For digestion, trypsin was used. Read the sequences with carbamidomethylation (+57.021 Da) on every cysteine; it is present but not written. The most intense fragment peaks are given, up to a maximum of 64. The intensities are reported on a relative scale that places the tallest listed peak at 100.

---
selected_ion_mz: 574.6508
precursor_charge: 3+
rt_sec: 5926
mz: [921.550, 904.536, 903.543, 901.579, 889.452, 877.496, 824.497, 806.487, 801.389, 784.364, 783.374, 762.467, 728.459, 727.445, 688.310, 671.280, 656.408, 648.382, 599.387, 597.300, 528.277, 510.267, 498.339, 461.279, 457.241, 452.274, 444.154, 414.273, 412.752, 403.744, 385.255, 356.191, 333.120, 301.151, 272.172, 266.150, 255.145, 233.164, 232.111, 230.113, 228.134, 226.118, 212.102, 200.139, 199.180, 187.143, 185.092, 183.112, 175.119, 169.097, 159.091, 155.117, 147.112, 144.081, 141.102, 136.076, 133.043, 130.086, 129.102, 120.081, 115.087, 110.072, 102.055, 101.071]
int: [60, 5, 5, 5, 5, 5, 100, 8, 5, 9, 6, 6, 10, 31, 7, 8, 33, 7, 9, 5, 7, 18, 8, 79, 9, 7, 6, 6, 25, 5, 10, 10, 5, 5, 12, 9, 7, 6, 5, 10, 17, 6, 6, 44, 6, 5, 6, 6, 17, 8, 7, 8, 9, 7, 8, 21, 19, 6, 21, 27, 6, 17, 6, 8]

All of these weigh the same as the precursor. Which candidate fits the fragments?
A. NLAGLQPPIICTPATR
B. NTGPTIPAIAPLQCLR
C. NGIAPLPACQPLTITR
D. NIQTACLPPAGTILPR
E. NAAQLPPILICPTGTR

The answer is NIQTACLPPAGTILPR, option D.

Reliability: 0.99
Fragment assignments: 175.119 [y_1], 272.172 [y_2], 385.255 [y_3], 498.339 [y_4], 599.387 [y_5], 656.408 [y_6], 727.445 [y_7], 824.497 [y_8], 412.752 [y_8²⁺], 921.550 [y_9], 461.279 [y_9²⁺], 228.134 [b_2], 356.191 [b_3], 457.241 [b_4], 528.277 [b_5], 688.310 [b_6], 801.389 [b_7], 255.145 [y_2-NH3], 806.487 [y_8-H2O], 403.744 [y_8-H2O²⁺], 903.543 [y_9-H2O], 452.274 [y_9-H2O²⁺], 510.267 [b_5-H2O], 671.280 [b_6-NH3], 783.374 [b_7-H2O], 784.364 [b_7-NH3], 200.139 [a_2], 141.102 [internal PA-CO], 169.097 [internal PA], 212.102 [internal QT-H2O], 226.118 [internal PAG], 230.113 [internal QT], 266.150 [internal PPA], 301.151 [internal QTA], 333.120 [internal TAC], 101.071 [immonium Q], 133.043 [immonium C(cam)]